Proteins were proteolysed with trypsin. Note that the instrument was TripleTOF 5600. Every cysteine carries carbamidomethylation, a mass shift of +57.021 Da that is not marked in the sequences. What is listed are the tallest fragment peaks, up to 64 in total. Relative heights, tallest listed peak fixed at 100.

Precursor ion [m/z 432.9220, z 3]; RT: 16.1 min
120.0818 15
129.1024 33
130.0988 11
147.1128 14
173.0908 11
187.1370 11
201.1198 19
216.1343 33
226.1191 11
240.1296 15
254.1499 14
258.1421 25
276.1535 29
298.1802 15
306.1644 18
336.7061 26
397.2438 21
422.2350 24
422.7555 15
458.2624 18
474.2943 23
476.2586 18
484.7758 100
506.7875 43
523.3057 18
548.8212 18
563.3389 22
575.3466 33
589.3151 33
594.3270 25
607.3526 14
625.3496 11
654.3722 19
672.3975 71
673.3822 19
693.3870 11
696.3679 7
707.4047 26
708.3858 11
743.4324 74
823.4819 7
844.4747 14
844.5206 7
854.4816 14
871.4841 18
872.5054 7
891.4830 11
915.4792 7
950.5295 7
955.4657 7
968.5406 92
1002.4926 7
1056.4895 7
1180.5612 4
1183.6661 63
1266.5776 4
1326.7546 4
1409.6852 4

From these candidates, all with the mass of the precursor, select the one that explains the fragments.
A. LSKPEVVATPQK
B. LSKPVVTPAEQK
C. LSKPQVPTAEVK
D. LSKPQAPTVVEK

Option D.

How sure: 99%
Fragment assignments:
m/z 129.10: y1-H2O
m/z 147.11: y1
m/z 201.12: b2
m/z 216.13: internal-SK
m/z 226.12: internal-PQ
m/z 258.14: y2-H2O
m/z 276.15: y2
m/z 336.71: y6²⁺
m/z 397.24: internal-PTVV
m/z 474.29: y4
m/z 476.26: y9-NH3²⁺
m/z 484.78: y9²⁺
m/z 548.82: y10²⁺
m/z 575.35: y5
m/z 594.33: internal-PQAPTV
m/z 607.35: b6-H2O
m/z 654.37: y6-H2O
m/z 672.40: y6
m/z 743.43: y7
m/z 823.48: b8
m/z 871.48: y8
m/z 950.53: y9-H2O
m/z 968.54: y9
m/z 1183.67: y11